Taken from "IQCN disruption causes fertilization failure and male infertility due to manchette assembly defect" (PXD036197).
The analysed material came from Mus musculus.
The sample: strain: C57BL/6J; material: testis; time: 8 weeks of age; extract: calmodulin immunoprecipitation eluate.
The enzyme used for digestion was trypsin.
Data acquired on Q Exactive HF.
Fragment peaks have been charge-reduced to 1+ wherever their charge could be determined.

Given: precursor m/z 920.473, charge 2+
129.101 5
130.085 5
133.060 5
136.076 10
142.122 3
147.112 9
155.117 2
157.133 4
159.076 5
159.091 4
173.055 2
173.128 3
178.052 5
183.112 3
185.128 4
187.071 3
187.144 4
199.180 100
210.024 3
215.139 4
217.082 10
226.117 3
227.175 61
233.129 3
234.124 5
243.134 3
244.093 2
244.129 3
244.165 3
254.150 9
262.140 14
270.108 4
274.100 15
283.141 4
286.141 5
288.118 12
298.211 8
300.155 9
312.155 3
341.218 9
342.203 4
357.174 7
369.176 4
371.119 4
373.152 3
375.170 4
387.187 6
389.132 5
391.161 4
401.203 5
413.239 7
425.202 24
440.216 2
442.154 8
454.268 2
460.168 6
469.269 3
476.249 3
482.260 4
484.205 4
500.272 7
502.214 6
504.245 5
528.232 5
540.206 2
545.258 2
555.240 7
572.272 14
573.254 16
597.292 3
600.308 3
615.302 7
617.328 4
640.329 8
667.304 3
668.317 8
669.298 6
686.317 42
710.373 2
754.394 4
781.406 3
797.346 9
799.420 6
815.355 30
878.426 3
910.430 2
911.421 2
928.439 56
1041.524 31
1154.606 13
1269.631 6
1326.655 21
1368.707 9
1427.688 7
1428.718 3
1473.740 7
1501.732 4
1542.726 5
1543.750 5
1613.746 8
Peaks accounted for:
mz,ion
147.112,y1+ +K
262.140,y2+ +D
425.202,y3+ +Y
572.272,y4+ +F
686.317,y5+ +N
815.355,y6+ +E
928.439,y7+ +L
1041.524,y8+ +I
1154.606,y9+ +L
1269.631,y10+ +D
1326.655,y11+ +G
1427.688,y12+ +T
1542.726,y13+ +D
1613.746,y14+ +A
227.175,b2+ +LL
298.211,b3+ +A
413.239,b4+ +D
799.420,b8+
129.101,y1-H2O+
130.085,y1-NH3+
244.129,y2-H2O+
555.240,y4-NH3+
797.346,y6-H2O+
910.430,y7-H2O+
911.421,y7-NH3+
668.317,b7-H2O+
781.406,b8-H2O+
199.180,a2+
157.133,internal LA-CO
159.076,internal TG
173.055,internal GD
185.128,internal LA
187.071,internal AD
215.139,internal LE-CO
217.082,internal DT
243.134,internal LE
244.093,internal EN
270.108,internal ADT-H2O
274.100,internal DTG
286.141,internal GDL
288.118,internal ADT
300.155,internal LAD
342.203,internal DLI
357.174,internal LEN
373.152,internal ENF-H2O
387.187,internal TGDL
389.132,internal DTGD
391.161,internal ENF
401.203,internal LADT
504.245,internal LENF
540.206,internal NFYD
136.076,imm(Y)
First choice: LLADTGDLILENFYDK (almost certain, 99%)
Modifications: none
Chemical formula: C84H130N18O28
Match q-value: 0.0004
From protein: Calmegin (Clgn, P52194)
Protein positions: 158-173
Neutral mass: 1838.931 Da
Stretches of unproven order: none